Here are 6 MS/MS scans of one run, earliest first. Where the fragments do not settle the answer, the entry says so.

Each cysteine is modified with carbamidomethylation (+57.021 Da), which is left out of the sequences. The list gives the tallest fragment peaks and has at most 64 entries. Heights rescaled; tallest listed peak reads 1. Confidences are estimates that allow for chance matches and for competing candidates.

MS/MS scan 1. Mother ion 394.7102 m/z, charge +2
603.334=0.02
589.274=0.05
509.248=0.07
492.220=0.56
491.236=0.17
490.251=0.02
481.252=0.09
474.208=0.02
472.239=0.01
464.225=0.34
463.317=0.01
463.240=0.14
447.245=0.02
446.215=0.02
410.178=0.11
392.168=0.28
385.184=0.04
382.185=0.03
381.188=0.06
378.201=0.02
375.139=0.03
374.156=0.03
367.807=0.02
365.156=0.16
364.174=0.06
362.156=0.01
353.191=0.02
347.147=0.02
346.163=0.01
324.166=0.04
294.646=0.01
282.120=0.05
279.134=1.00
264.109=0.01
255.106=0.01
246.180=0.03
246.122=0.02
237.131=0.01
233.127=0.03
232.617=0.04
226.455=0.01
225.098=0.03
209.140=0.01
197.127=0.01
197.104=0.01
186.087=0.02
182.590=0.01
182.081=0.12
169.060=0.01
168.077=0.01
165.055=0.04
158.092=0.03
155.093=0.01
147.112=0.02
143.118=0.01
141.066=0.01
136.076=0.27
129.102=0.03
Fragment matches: 158.092 -> a2; 129.102 -> y1-H2O; 246.180 -> y2; 490.251 -> y4; 186.087 -> b2; 603.334 -> y5; 147.112 -> y1; 168.077 -> b2-H2O; 169.060 -> b2-NH3; 472.239 -> y4-H2O
Peptide candidates:
1) NAIEDVK 60%
Observed mass: 787.406 Da

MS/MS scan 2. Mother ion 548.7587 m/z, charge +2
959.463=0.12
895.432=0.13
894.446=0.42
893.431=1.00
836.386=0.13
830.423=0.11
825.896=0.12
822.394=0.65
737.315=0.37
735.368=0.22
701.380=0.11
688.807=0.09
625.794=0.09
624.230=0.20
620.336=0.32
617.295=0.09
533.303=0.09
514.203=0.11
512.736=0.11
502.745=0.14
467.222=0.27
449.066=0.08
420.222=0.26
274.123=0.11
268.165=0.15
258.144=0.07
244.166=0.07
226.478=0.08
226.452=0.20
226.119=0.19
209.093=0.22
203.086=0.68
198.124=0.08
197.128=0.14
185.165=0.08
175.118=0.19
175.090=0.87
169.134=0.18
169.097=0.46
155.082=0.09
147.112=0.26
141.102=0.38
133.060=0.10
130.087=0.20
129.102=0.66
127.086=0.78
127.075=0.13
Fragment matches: -
Peptide candidates: no confident match
Observed mass: 1095.503 Da
Some peaks fit a peptide that may have been co-isolated: AMASDSISSAR/2 at m/z 548.26, with 175.118 -> y1; 203.086 -> b2; 274.123 -> b3; 420.222 -> y4; 533.303 -> y5; 620.336 -> y6; 735.368 -> y7; 822.394 -> y8; 893.431 -> y9

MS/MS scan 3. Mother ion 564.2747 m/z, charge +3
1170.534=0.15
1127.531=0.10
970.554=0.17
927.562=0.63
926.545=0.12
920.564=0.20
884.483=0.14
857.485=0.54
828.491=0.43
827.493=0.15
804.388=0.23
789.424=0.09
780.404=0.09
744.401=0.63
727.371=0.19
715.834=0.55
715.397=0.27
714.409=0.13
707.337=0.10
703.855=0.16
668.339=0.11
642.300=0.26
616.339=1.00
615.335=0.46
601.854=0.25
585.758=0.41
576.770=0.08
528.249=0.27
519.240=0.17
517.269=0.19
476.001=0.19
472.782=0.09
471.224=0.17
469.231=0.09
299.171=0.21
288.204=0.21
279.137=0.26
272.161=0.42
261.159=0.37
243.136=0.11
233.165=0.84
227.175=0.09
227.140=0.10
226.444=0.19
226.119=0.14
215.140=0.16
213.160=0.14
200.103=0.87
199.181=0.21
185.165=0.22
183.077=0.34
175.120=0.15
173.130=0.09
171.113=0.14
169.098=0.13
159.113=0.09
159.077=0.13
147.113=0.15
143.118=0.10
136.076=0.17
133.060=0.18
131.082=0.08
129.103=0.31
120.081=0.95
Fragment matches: 120.081 -> F immonium; 233.165 -> a2; 715.834 -> y13(2+); 585.758 -> y11(2+); 261.159 -> b2; 528.249 -> y10(2+); 642.300 -> y12(2+); 279.137 -> y5-NH3(2+); 804.388 -> y7; 519.240 -> y10-H2O(2+); 471.224 -> y8(2+); 175.120 -> y1
Peptide candidates:
1) FLFIDGGHTEEAAQR 85%
Observed mass: 1689.802 Da

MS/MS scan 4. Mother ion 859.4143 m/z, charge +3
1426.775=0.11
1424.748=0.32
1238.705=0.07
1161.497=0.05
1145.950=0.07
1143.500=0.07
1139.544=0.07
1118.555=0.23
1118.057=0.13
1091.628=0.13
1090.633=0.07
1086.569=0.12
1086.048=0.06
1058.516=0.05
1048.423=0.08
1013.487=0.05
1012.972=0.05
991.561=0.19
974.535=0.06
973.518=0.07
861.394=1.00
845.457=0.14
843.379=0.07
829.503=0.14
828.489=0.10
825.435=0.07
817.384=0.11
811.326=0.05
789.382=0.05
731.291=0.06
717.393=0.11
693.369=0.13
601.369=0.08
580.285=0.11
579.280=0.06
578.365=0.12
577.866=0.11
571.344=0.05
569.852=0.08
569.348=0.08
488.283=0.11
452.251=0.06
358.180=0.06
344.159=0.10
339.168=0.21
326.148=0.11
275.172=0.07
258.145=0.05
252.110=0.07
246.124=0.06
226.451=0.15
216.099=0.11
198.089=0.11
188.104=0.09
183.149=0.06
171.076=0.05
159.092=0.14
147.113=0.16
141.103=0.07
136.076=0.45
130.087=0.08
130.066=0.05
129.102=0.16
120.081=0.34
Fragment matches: -
Peptide candidates: unidentified
Observed mass: 2575.221 Da

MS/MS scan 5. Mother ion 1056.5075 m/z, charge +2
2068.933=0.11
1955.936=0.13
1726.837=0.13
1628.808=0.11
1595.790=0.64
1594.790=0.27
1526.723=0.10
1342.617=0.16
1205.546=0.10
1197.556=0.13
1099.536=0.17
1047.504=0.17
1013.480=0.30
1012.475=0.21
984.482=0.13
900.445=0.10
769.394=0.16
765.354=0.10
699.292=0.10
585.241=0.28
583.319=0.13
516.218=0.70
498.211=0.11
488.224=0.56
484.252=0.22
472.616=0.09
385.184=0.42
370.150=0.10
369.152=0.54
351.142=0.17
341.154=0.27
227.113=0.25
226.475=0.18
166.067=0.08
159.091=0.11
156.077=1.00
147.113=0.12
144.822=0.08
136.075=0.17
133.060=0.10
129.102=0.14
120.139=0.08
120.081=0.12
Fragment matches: -
Peptide candidates: unknown
Observed mass: 2111.000 Da

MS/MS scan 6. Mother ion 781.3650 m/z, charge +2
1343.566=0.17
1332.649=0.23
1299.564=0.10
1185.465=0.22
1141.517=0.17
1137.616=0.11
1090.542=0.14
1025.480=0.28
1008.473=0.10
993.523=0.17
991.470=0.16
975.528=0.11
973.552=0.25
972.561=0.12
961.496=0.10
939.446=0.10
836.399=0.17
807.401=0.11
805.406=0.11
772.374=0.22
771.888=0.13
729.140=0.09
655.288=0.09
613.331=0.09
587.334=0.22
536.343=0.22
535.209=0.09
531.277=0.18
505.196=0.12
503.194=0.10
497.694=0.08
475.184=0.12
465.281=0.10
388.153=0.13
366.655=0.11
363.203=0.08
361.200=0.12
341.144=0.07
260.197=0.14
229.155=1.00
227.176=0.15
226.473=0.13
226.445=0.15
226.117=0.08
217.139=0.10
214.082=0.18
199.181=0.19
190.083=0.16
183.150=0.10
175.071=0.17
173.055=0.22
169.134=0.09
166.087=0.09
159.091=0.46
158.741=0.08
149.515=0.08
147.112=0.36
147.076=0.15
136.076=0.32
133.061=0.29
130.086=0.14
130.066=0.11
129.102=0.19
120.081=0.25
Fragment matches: -
Peptide candidates: not identified
Observed mass: 1560.715 Da

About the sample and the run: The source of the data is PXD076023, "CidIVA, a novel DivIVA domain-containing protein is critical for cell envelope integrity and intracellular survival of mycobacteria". The study examines the function of DivIVA-domain proteins of Mycobacterium smegmatis, here the interaction partners of Msm5083 in lipid biogenesis. Anti-FLAG immunoprecipitates from a strain expressing 3XFLAG-tagged Msm5083 and from a control strain carrying the empty 3XFLAG vector, both grown 12 h, were compared in four biological replicates each. FLAG immunoprecipitation from cell lysates; reduction with TCEP, alkylation with iodoacetamide, trypsin digestion 16 h at 37 °C, C18 cleanup; LC-MS/MS on Orbitrap, Proteome Discoverer results. Recorded for this sample: organism: Mycobacterium smegmatis; material: cell lysate immunoprecipitate; treatment: anti-FLAG pull-down; time: 12 h growth. The digesting enzyme was trypsin. Mass spectrometer: orbitrap. Fragmentation method: HCD.